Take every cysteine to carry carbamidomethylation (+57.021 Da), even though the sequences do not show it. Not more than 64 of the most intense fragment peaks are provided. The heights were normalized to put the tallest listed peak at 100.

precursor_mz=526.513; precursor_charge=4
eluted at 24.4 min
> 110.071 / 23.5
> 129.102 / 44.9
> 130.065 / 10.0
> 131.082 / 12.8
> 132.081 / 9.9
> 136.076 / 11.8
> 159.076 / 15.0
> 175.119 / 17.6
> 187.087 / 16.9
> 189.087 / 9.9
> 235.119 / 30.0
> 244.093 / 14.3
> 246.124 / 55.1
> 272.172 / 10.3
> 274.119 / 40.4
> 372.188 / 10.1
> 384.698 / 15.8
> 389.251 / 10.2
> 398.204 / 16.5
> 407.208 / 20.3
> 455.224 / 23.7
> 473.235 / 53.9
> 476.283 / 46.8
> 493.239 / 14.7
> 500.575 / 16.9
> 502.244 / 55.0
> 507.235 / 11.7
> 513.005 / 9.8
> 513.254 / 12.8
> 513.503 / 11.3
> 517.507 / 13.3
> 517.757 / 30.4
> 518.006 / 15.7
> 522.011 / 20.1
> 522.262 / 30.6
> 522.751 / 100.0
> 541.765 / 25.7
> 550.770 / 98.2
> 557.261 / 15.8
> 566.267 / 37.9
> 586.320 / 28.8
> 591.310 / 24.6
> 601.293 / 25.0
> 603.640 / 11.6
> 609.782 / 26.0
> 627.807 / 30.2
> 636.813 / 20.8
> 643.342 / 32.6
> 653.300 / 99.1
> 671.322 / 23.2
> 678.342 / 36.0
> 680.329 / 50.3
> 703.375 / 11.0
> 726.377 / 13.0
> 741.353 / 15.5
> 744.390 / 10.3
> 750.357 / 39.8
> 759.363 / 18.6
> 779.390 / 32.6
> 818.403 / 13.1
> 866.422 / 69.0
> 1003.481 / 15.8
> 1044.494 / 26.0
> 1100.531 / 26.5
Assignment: KQDTLGTSATPHSTSN[Deamidated]STIR
Reliability: firm, 99%
Calculated mass: 2102.0240 Da
Matched intensity: 59%
Backbone bonds with an ion: 16 of 19
Protein: Spindle assembly abnormal protein 6 homolog (Sass6, Q80UK7)
Position in protein: 486-505
Precursor neutral mass: 2102.023 Da
Residues the ladder does not order: K1-D3, T18-I19
Peak annotations:
| m/z | ion |
|---|---|
| 110.071 | imm(H) |
| 131.082 | internal GT-CO |
| 159.076 | internal GT |
| 175.119 | y1 |
| 189.087 | internal TS |
| 235.119 | internal PH |
| 244.093 | internal QD |
| 372.188 | b3 |
| 389.251 | y3 |
| 407.208 | b8-H2O 2+ |
| 455.224 | b4-H2O |
| 473.235 | b4 |
| 476.283 | y4 |
| 493.239 | y9-H2O 2+ |
| 502.244 | y9 2+ |
| 522.011 | parent-H2O 4+ |
| 522.262 | parent-NH3 4+ |
| 541.765 | y10-H2O 2+ |
| 550.770 | y10 2+ |
| 586.320 | b5 |
| 591.310 | y5 |
| 601.293 | y11 2+ |
| 627.807 | y12-H2O 2+ |
| 636.813 | y12 2+ |
| 643.342 | b6 |
| 671.322 | y13-H2O 2+ |
| 678.342 | y6 |
| 680.329 | y13 2+ |
| 726.377 | b7-H2O |
| 744.390 | b7 |
| 750.357 | y15-H2O 2+ |
| 759.363 | y15 2+ |
| 779.390 | y7 |
| 866.422 | y8 |
| 1003.481 | y9 |
| 1100.531 | y10 |

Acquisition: Taxonomy: Mus musculus. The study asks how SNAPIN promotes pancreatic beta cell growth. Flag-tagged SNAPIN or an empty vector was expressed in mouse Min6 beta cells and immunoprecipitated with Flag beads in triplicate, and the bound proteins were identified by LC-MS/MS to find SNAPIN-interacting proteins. Experimental condition: strain: Min6; material: pancreatic beta cell line cells; treatment: anti-Flag pull-down; extract: Flag immunoprecipitation eluate. Protein cleavage by trypsin. How were the spectra acquired? On Orbitrap Fusion Lumos, using HCD.